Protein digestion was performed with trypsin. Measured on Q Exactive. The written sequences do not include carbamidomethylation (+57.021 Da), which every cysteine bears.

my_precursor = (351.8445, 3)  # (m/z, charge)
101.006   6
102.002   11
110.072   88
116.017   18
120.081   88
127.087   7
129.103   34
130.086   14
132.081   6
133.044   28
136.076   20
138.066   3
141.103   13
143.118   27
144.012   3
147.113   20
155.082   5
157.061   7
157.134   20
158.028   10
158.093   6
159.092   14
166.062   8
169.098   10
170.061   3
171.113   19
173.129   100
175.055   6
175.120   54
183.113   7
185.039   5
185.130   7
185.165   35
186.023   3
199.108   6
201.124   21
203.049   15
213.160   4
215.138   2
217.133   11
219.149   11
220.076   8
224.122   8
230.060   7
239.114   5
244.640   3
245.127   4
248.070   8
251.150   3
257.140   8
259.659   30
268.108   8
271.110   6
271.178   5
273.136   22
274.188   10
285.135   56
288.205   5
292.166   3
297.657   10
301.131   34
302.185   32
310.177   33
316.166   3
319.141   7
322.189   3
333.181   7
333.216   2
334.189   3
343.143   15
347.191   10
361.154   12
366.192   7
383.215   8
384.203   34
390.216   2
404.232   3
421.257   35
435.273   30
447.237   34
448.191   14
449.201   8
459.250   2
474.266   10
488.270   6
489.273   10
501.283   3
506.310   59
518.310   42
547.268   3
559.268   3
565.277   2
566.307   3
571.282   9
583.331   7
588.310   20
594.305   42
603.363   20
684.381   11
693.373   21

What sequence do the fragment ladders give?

Precursor (3+) at m/z 351.8445: neutral mass 1052.512 Da.

y ladder (C-terminus first), start = water + proton (19.018):
y1 147.113: +128.095 = K
y2 310.177: +163.064 = Y
y3 447.237: +137.060 = H
y4 594.305: +147.068 = F
y5 693.373: +99.068 = V
Between the last y ion and the whole peptide (MH+): 360.15 = a gap (residues unknown)

b ions in order from the N-terminus, measured from a proton (1.007):
b2 248.070: +247.063 = a gap that may be C(+57.02) + S (this step gives no order)
b3 361.154: +113.084 = L/I

Together the steps give [247.063]LVFHYK, with each open stretch written as its mass. Any L could be I.

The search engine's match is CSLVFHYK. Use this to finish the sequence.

Gap 247.063 -> C[+57.0215]S (247.063)
Its calculated mass is 1052.511 Da, and the precursor gives 1052.512.

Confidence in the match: very high, 99%
Annotation: 147.113 (y1); 310.177 (y2); 447.237 (y3); 224.122 (y3^2+); 594.305 (y4); 297.657 (y4^2+); 693.373 (y5); 347.191 (y5^2+); 248.070 (b2); 361.154 (b3); 129.103 (y1-H2O); 130.086 (y1-NH3); 292.166 (y2-H2O); 230.060 (b2-H2O); 343.143 (b3-H2O); 133.044 (a1); 220.076 (a2); 384.203 (internal VFH); 547.268 (internal VFHY); 110.072 (Imm-H); 120.081 (Imm-F); 136.076 (Imm-Y)